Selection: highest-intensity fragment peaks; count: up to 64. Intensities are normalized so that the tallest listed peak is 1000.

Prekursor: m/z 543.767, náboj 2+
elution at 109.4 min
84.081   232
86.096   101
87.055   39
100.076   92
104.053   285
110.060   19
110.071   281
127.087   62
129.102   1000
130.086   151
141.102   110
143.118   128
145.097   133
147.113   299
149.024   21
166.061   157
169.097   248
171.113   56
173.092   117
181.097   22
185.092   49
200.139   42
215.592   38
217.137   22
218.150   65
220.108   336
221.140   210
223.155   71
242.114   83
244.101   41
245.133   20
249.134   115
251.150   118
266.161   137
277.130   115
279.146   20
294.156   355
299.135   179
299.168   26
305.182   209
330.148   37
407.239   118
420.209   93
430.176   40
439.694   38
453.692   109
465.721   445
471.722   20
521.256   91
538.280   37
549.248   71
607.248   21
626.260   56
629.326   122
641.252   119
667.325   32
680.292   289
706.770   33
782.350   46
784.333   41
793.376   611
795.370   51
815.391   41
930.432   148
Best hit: (cam)-VHLMEDSAK (confidence 0.85); alternatively something else (confidence 0.15)
Intensity explained: 62%
Backbone bonds with an ion: 8 of 8
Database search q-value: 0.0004
Observed mass: 1085.519 Da
Stretches of unproven order: none
Fragment assignments: {"84.081": "imm(K-NH3)", "86.096": "imm(L/I)", "104.053": "imm(M)", "110.071": "imm(H)", "129.102": "a_1", "130.086": "y_1-NH3", "147.113": "y_1", "200.139": "y_2-H2O", "217.137": "internal-LM-CO", "218.150": "y_2", "223.155": "internal-HL-CO", "245.133": "internal-LM", "251.150": "internal-HL", "266.161": "a_2", "294.156": "b_2", "305.182": "y_3", "407.239": "b_3", "420.209": "y_4", "465.721": "y_8 2+", "538.280": "b_4", "549.248": "y_5", "667.325": "b_5", "680.292": "y_6", "782.350": "b_6", "793.376": "y_7", "930.432": "y_8"}

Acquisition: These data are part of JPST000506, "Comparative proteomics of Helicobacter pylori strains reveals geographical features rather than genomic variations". Experimental condition: organism: Helicobacter pylori. Proteins were subjected to digestion with trypsin.